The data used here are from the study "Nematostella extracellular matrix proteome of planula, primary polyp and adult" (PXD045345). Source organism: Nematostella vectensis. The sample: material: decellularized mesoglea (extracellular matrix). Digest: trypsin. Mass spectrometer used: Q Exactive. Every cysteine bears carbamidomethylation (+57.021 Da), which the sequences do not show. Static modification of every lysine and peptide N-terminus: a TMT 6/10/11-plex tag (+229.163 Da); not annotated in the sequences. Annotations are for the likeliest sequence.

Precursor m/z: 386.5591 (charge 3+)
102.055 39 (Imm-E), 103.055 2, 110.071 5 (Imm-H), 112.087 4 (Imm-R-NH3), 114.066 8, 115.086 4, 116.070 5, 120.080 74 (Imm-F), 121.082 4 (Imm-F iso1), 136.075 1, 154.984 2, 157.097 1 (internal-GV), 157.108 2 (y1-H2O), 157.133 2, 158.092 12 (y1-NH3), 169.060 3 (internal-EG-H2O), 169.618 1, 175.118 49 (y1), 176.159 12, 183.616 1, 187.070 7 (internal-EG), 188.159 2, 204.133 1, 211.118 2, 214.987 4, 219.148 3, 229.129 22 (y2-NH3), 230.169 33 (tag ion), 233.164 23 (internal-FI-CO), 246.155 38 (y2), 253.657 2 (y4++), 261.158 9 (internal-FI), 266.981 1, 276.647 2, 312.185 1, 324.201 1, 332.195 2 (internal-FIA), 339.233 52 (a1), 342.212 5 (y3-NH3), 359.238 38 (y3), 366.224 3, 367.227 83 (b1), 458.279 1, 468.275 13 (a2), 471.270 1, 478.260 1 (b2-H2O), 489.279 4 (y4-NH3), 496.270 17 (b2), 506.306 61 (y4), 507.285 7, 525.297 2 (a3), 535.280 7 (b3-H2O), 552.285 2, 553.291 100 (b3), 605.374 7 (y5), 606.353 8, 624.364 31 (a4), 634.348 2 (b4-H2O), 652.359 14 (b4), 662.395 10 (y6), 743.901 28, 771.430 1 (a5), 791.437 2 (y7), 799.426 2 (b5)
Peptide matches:
  HEGVFIAR, high
Chemical formula: C50[13C]4H85N14[15N]O13; Theoretical neutral mass: 1156.6556 Da; Precursor error: -0.1 ppm; Intensity explained: 88%; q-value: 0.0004; Protein: rRNA 2'-O-methyltransferase fibrillarin (NEMVEDRAFT_v1g186929, A7S8G2); Neutral mass: 1156.655 Da; Residues whose order the peaks leave open: none